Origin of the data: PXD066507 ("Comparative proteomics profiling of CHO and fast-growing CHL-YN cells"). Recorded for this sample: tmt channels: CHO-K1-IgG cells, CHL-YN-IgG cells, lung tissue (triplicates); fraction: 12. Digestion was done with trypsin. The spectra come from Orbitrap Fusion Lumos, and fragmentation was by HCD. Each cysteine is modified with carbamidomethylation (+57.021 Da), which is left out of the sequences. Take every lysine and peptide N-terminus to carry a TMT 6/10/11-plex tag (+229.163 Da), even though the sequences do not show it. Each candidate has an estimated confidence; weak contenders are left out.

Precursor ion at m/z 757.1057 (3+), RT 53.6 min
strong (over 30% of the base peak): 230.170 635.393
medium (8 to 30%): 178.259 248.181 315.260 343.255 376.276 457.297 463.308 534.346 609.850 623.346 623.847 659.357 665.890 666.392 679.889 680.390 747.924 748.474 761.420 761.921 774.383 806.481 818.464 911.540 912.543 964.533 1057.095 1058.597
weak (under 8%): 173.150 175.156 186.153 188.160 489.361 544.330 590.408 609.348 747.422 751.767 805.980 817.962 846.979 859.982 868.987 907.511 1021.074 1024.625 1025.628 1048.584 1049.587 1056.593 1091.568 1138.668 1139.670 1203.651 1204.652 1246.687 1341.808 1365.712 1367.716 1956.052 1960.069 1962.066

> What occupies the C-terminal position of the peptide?
Lysine (K).

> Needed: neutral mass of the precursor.
2268.295 Da. Working: subtract the proton mass 1.00728 from the m/z, then multiply by 3.

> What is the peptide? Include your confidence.
INSDDKNLYLTASK (very strong)

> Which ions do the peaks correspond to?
[(376.276, "y1"), (463.308, "y2"), (534.346, "y3"), (635.393, "y4"), (748.474, "y5"), (911.540, "y6"), (1024.625, "y7"), (1138.668, "y8"), (805.980, "y10^2"), (343.255, "b1"), (457.297, "b2"), (544.330, "b3"), (659.357, "b4"), (774.383, "b5"), (623.346, "b7^2"), (679.889, "b8^2"), (761.420, "b9^2"), (817.962, "b10^2"), (315.260, "a1"), (230.170, "cleaved tag"), (623.847, "b7^2 iso1"), (680.390, "b8^2 iso1"), (912.543, "y6 iso1"), (1025.628, "y7 iso1"), (1139.670, "y8 iso1")]

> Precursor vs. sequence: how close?
The m/z calculates to 757.1051, so the error is +0.8 ppm.

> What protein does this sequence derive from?
Ras-related protein Rab-34 (Rab34, A0A9J7K0Q7), residues 240 to 253.

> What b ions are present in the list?
b1, b2, b3, b4, b5, b7, b8, b9 and b10.

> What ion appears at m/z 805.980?
That peak, m/z 805.980, is y10^2: the last 10 residues (DKNLYLTASK), charge 2+.